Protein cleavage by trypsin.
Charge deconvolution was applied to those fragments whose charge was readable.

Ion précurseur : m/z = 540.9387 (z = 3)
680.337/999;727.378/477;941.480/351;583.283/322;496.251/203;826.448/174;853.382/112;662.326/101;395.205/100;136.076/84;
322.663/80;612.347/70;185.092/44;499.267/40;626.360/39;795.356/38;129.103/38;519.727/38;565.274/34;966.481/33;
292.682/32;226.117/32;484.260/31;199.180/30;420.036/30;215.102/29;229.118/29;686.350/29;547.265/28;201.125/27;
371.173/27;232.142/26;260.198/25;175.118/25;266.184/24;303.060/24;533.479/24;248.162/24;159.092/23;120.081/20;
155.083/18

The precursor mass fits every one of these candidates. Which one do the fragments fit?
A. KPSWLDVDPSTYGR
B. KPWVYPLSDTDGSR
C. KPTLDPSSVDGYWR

Candidate A. Compare the matched b and y ions: 12 for A, 2 for B and 1 for C.

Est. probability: 99%
Peak labels: {"y1": 175.118, "y2": 232.142, "y3": 395.205, "y4": 496.251, "y5": 583.283, "y6": 680.337, "y7": 795.356, "b4": 499.267, "b5": 612.347, "b6": 727.378, "b7": 826.448, "b8": 941.480, "y5-H2O": 565.274, "y6-H2O": 662.326, "internal PS": 185.092, "internal LD-CO": 201.125, "internal DV": 215.102, "internal LD": 229.118, "internal PSW": 371.173, "Imm-Y": 136.076, "Imm-W": 159.092}